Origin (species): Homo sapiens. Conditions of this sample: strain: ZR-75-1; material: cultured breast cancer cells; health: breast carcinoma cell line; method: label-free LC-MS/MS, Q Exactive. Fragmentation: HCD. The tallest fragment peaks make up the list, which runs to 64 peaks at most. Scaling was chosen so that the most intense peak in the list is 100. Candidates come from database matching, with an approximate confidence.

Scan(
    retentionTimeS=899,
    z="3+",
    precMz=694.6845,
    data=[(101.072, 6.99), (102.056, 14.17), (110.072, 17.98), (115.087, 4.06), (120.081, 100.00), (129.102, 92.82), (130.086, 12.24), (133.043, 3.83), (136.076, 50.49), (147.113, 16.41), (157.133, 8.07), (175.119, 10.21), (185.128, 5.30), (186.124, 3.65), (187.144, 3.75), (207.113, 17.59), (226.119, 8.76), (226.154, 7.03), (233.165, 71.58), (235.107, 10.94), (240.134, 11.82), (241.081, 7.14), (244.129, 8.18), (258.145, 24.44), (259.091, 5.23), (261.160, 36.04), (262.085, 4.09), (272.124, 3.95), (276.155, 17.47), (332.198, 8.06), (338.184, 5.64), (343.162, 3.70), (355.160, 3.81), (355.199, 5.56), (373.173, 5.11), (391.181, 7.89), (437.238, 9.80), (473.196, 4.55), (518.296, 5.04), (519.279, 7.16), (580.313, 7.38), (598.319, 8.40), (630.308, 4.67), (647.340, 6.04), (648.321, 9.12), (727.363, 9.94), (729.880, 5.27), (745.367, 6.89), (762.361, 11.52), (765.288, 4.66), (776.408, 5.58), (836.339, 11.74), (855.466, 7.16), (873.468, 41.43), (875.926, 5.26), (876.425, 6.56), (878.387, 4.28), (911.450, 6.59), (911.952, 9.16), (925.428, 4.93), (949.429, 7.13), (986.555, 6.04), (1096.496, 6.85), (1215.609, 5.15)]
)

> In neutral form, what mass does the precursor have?
2081.032 Da, calculated as (m/z − 1.00728) × 3.

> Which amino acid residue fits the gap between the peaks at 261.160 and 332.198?
The gap amounts to 71.038; the matching residue is alanine (A) at residue mass 71.037.

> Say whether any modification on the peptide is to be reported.
No modification to report.

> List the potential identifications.
FLAYEDKNDIPKEKDEK, 99%

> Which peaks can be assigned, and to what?
147.113 y1; 276.155 y2; 391.181 y3; 519.279 y4; 648.321 y5; 776.408 y6; 873.468 y7; 437.238 y7++; 986.555 y8; 1215.609 y10; 729.880 y12++; 875.926 y14++; 911.450 y15++; 261.160 b2; 332.198 b3; 1096.496 b9; 129.102 y1-H2O; 130.086 y1-NH3; 258.145 y2-H2O; 373.173 y3-H2O; 630.308 y5-H2O; 855.466 y7-H2O; 233.165 a2; 157.133 LA-CO internal; 185.128 LA internal; 207.113 AY-CO internal; 226.154 PK internal; 235.107 AY internal; 244.129 DK internal; 343.162 NDI internal; 355.199 PKE internal; 473.196 DKND internal; 598.319 PKEKD internal; 727.363 PKEKDE internal; 102.056 imm(E); 120.081 imm(F); 136.076 imm(Y); 876.425 y14++ isotope; 911.952 y15++ isotope

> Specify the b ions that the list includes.
b2, b3 and b9.

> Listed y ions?
y1, y2, y3, y4, y5, y6, y7, y8, y10, y12, y14 and y15.

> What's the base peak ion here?
At m/z 120.081 the ion is imm(F), which denotes the immonium ion of phenylalanine.